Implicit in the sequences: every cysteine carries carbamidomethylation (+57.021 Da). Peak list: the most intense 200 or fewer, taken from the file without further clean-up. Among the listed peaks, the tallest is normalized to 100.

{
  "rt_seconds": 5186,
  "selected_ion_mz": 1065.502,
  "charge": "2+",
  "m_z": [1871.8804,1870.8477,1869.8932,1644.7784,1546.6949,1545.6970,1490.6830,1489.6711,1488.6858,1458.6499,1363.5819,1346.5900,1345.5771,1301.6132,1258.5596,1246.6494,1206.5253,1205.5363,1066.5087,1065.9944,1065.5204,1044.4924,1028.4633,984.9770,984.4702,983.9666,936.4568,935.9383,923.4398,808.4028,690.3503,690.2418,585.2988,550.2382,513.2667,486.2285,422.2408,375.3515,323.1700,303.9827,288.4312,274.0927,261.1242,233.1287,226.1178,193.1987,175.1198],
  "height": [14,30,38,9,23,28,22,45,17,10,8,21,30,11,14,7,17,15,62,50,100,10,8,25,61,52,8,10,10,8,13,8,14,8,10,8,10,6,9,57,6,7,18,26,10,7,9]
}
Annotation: 175.12 y1, 226.12 internal PQ, 233.13 a2, 261.12 b2, 323.17 internal PPQ, 422.24 internal PPQV, 486.23 b4, 585.30 b5, 808.40 y6, 923.44 y7, 983.97 y17^2, 984.47 y17^2 isotope, 984.98 y17^2 2nd isotope, 1258.56 y10, 1345.58 y11, 1346.59 y11 isotope, 1458.65 y12, 1545.70 y13, 1546.69 y13 isotope, 1644.78 y14, 1869.89 y16
Interpretation: YPPQVSISGYDDNWYIGR (confidence 99%)
Modifications: none
Molecular formula: C98H136N24O30
Theoretical neutral mass: 2128.9854 Da
Explained intensity: 44%
Backbone bonds with an ion: 10 of 17
Protein's organism: Bos taurus
Neutral mass: 2128.989 Da

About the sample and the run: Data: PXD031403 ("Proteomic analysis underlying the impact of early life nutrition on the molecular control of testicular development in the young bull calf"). Origin (species): Bos taurus. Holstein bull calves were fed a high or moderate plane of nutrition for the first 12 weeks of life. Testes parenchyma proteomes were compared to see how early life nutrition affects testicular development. Sample conditions: material: testes parenchyma. The proteins underwent trypsin digestion. Instrument = Q Exactive; fragmentation = HCD.